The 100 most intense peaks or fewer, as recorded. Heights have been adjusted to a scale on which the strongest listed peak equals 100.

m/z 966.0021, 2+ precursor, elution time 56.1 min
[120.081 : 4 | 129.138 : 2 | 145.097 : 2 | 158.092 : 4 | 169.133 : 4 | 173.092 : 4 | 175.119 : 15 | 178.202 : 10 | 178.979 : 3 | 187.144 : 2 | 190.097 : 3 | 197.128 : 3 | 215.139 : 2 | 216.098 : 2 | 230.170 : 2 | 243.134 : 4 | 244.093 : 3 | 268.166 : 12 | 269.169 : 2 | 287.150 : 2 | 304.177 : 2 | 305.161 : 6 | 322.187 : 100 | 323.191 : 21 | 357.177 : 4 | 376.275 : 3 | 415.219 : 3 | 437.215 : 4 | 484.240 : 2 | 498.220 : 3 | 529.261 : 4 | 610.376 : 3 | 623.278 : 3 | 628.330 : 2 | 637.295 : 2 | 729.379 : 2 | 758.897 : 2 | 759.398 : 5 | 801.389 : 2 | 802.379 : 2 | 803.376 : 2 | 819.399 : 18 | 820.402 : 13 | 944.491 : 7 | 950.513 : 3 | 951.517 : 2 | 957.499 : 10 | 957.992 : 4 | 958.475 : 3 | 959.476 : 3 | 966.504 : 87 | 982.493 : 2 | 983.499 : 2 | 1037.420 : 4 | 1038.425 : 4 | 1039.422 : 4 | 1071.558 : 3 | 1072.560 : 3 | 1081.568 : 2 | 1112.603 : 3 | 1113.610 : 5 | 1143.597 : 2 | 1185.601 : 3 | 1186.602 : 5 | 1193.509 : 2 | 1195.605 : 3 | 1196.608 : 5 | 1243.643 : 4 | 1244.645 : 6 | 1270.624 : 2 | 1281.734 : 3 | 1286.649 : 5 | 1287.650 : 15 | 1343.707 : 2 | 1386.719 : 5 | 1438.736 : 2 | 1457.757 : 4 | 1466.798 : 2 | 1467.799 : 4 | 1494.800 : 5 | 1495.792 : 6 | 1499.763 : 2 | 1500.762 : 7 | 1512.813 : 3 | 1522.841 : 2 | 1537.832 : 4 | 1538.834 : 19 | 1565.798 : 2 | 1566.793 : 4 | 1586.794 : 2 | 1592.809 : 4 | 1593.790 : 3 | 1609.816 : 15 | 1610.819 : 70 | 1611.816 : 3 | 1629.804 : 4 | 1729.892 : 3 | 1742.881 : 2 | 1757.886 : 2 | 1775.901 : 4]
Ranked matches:
1. ATLENVTNLRPVGEDFR [near certain, 99%]
Mods: none; Monoisotopic mass: 1929.9908 Da; Mass error: -0.6 ppm; Matched intensity: 45%; Backbone bonds with an ion: 10 of 16; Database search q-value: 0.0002; Species: Mus musculus
Fragment matches:
Imm-F	120.081
tag reporter	129.138
a2+	145.097
y1-NH3+	158.092
int. PV-CO	169.133
b2+	173.092
y1+	175.119
int. TL-CO	187.144
int. PV	197.128
int. TL	215.139
int. TN	216.098
int. LE	243.134
int. EN	244.093
b3-H2O+	268.166
b3-H2O+ M+1	269.169
y2-H2O+	304.177
y2-NH3+	305.161
y2+	322.187
y2+ M+1	323.191
int. LEN	357.177
b4+	415.219
y3+	437.215
int. PVGED	498.220
b5+	529.261
y5+	623.278
b6+	628.330
b7+	729.379
y13++	758.897
y7-H2O+	801.389
y7-NH3+	802.379
y7+	819.399
y7+ M+1	820.402
y8-NH3+	958.475
y8-NH3+ M+1	959.476
y9-NH3+	1071.558
y9-NH3+ M+1	1072.560
b10+	1112.603
y10-NH3+	1185.601
y11-NH3+	1286.649
a14+	1466.798
b14+	1494.800
b14+ M+1	1495.792
y13-NH3+	1499.763
b15+	1609.816

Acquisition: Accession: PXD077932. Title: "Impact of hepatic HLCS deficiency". Source organism: Mus musculus. Proteins were digested with trypsin. Instrument: Orbitrap Fusion Lumos, HCD.